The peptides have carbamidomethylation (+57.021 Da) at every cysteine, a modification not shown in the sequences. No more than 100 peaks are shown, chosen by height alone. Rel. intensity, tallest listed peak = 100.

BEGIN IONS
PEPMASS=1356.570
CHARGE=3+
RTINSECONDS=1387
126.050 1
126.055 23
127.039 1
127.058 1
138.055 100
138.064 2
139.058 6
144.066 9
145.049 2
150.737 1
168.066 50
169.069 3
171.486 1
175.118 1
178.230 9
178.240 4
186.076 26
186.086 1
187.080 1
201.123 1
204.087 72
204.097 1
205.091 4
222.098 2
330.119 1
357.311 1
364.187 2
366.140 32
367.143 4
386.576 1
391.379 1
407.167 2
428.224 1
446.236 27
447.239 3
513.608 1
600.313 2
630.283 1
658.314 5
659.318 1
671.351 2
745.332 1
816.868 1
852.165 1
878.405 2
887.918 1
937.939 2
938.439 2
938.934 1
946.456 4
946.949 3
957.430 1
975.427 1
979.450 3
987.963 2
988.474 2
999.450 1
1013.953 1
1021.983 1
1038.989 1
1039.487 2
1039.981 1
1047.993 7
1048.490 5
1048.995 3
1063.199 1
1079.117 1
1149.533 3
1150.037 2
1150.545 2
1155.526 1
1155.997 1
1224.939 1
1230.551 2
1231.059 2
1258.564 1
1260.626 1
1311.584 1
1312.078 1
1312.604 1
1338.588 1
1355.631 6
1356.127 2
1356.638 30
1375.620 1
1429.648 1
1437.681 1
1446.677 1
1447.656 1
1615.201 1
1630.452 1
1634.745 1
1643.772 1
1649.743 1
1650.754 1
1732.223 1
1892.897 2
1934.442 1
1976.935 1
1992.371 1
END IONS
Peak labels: y1 175.118, y4 446.236, y6 658.314, y8 878.405, y9 979.450, y13 1429.648, b2 201.123, b3 364.187, b5 600.313, b6 671.351, y4-H2O 428.224, ox HexNAc fragment 138.055, ox HexNAc fragment 144.066, ox HexNAc-2H2O 168.066, ox HexNAc-H2O 186.076, ox HexNAc 204.087, ox HexHexNAc 366.140, Y0²⁺ 946.456, Y1²⁺ 1047.993, Y2²⁺ 1149.533, Y3²⁺ 1230.551, Y4²⁺ 1311.584, int. AN 186.086, ox HexNAc fragment M+1 139.058, ox HexNAc-2H2O M+1 169.069, ox HexNAc-H2O M+1 187.080, ox HexNAc M+1 205.091, ox HexHexNAc M+1 367.143, y4 M+1 447.239, y6 M+1 659.318, Y0²⁺ M+1 946.949, Y1²⁺ M+1 1048.490, Y1²⁺ M+2 1048.995, Y2²⁺ M+1 1150.037, Y2²⁺ M+2 1150.545, Y3²⁺ M+1 1231.059, Y4²⁺ M+1 1312.078
Likeliest peptide: TVYVHANQTGYPDPSSR with an N-glycan of about 2175 Da, composition not settled, taking the precursor as the M+1 isotope peak
Match probability: 0.90

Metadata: organism=Homo sapiens. Recorded for this sample: material: nucleus pulposus; treatment: ex vivo explant culture with heavy arginine and lysine in hypoxia (1% oxygen); time: 7 days; medium: arginine- and lysine-free alpha-MEM with 10% dialysed FBS, Arg6 and Lys4. Peptides were generated by digestion with trypsin. Instrument used: Orbitrap Fusion Lumos. Fragmentation used: HCD.